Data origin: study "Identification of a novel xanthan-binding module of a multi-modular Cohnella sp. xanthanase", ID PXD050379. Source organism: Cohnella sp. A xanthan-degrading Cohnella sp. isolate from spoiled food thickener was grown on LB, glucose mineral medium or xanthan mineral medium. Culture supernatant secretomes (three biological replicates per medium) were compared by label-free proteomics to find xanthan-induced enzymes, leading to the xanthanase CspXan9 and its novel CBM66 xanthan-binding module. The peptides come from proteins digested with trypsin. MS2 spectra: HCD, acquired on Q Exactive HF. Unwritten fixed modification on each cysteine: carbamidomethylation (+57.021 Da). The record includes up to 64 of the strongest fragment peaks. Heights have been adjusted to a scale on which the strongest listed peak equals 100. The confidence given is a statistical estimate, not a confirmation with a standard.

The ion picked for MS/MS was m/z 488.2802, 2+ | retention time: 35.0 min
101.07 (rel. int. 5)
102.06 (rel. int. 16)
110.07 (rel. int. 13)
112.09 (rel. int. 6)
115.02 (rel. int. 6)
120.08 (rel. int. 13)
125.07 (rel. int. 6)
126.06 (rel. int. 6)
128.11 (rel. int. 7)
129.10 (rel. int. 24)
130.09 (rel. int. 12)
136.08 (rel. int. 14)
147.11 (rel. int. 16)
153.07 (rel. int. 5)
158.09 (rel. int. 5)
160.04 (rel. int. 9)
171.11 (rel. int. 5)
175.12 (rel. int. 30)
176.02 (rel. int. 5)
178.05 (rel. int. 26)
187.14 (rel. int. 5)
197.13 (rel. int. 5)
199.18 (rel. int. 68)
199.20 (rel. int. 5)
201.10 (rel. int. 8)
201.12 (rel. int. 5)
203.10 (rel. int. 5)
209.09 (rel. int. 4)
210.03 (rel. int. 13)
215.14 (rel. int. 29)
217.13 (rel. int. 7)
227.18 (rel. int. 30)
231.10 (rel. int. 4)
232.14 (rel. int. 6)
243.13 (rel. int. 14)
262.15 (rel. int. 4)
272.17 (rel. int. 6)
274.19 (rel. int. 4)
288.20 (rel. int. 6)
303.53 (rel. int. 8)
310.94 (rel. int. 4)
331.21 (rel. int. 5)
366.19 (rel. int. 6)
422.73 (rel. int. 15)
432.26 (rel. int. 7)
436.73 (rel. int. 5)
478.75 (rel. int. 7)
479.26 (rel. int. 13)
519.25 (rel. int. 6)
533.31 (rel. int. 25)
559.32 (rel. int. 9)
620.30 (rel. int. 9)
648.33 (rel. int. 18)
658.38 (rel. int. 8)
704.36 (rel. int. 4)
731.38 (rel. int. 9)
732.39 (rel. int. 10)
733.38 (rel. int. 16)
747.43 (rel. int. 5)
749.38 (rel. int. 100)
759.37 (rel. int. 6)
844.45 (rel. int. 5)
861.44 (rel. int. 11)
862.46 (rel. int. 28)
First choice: ILTDTTVGR
Confidence in the match: 99%
Modified residues: none | Elemental formula: C41H74N12O15 | Theoretical neutral mass: 974.5397 Da | Mass error: +6.3 ppm | Intensity explained: 46% | Bond coverage: 7 of 8 | Source protein: Copper resistance protein CopC (KB449_06495, A0ABT6TF67) | Protein positions: 254-262 | Precursor neutral mass: 974.546 Da
Peaks accounted for:
101.07 (rel. int. 5) n/a
102.06 (rel. int. 16) n/a
110.07 (rel. int. 13) n/a
112.09 (rel. int. 6) immonium R-NH3
115.02 (rel. int. 6) n/a
120.08 (rel. int. 13) n/a
125.07 (rel. int. 6) n/a
126.06 (rel. int. 6) n/a
128.11 (rel. int. 7) n/a
129.10 (rel. int. 24) n/a
130.09 (rel. int. 12) n/a
136.08 (rel. int. 14) n/a
147.11 (rel. int. 16) n/a
153.07 (rel. int. 5) n/a
158.09 (rel. int. 5) y1-NH3
160.04 (rel. int. 9) n/a
171.11 (rel. int. 5) n/a
175.12 (rel. int. 30) y1
176.02 (rel. int. 5) n/a
178.05 (rel. int. 26) n/a
187.14 (rel. int. 5) int LT-CO
197.13 (rel. int. 5) int LT-H2O
199.18 (rel. int. 68) a2
199.20 (rel. int. 5) n/a
201.10 (rel. int. 8) n/a
201.12 (rel. int. 5) int TV
203.10 (rel. int. 5) int TT
209.09 (rel. int. 4) n/a
210.03 (rel. int. 13) n/a
215.14 (rel. int. 29) int LT
217.13 (rel. int. 7) n/a
227.18 (rel. int. 30) b2
231.10 (rel. int. 4) n/a
232.14 (rel. int. 6) y2
243.13 (rel. int. 14) n/a
262.15 (rel. int. 4) n/a
272.17 (rel. int. 6) n/a
274.19 (rel. int. 4) n/a
288.20 (rel. int. 6) n/a
303.53 (rel. int. 8) n/a
310.94 (rel. int. 4) n/a
331.21 (rel. int. 5) y3
366.19 (rel. int. 6) y7-H2O++
422.73 (rel. int. 15) y8-H2O++
432.26 (rel. int. 7) y4
436.73 (rel. int. 5) n/a
478.75 (rel. int. 7) n/a
479.26 (rel. int. 13) n/a
519.25 (rel. int. 6) n/a
533.31 (rel. int. 25) y5
559.32 (rel. int. 9) n/a
620.30 (rel. int. 9) n/a
648.33 (rel. int. 18) y6
658.38 (rel. int. 8) n/a
704.36 (rel. int. 4) n/a
731.38 (rel. int. 9) n/a
732.39 (rel. int. 10) n/a
733.38 (rel. int. 16) n/a
747.43 (rel. int. 5) n/a
749.38 (rel. int. 100) y7
759.37 (rel. int. 6) n/a
844.45 (rel. int. 5) n/a
861.44 (rel. int. 11) n/a
862.46 (rel. int. 28) n/a